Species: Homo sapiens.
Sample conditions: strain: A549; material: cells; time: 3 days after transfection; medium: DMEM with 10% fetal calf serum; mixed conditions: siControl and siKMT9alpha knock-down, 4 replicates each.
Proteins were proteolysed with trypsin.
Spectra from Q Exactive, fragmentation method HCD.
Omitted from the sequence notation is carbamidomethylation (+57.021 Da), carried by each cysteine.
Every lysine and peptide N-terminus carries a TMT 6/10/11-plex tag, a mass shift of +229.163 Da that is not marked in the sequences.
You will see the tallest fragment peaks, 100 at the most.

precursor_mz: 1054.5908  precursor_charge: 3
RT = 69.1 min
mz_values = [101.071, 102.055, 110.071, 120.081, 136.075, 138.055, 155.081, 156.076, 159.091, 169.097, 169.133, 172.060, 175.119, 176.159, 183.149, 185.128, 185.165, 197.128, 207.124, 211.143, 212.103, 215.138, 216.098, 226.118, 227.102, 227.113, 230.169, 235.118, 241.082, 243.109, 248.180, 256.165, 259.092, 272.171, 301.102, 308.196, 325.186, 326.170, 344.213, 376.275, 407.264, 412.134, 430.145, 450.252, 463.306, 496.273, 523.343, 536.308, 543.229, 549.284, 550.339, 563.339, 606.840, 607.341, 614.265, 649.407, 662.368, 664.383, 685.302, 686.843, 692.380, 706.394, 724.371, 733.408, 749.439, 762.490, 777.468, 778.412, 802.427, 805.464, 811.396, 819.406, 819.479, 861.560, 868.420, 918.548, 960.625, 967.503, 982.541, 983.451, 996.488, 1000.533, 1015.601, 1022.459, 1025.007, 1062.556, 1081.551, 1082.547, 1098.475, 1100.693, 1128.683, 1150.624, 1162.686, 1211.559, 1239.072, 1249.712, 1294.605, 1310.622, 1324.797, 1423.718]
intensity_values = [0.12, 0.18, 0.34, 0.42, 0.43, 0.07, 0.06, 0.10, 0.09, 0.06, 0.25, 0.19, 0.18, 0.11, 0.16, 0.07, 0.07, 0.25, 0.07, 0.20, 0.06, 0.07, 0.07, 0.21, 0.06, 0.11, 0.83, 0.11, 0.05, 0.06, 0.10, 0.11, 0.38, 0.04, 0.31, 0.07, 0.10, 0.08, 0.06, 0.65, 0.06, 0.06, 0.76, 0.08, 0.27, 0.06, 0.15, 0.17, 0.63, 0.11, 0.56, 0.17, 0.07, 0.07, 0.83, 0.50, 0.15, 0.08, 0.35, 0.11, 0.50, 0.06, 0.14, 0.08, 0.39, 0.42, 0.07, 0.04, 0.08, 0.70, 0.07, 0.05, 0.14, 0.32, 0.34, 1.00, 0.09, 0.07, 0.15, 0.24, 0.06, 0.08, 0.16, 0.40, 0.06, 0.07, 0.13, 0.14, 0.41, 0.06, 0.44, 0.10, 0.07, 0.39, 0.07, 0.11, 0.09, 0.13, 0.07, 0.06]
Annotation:
ion	m/z
y1 +K	376.275
y2 +S	463.306
y3 +S	550.339
y4 +V	649.407
y5 +I	762.490
y6 +V	861.560
y7 +V	960.625
y9 +SD	1162.686
y10 +S	1249.712
b2 +YG	450.252
b3 +I	563.339
b4 +E	692.380
b5 +I	805.464
b6 +L	918.548
b7 +P	1015.601
b8 +L	1128.683
b10 +PV	1324.797
a4	664.383
a5	777.468
a8	1100.693
int(GGQ)	243.109
int(PLP)	308.196
int(PLPV)	407.264
imm Q	101.071
imm E	102.055
imm Y	136.075
tag ion	230.169
Sequence: YGIEILPLPVMGGQSQSSDVVIVSSK
Confidence in the match: very high, 99%
PTMs: only the fixed ones
Monoisotopic mass: 3160.7459 Da
Mass error: +1.5 ppm
Explained intensity: 40%
Backbone bonds with an ion: 17 of 25
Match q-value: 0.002
From protein: Protein OS-9 (OS9, Q13438)
Location: 41-66
Observed mass: 3160.751 Da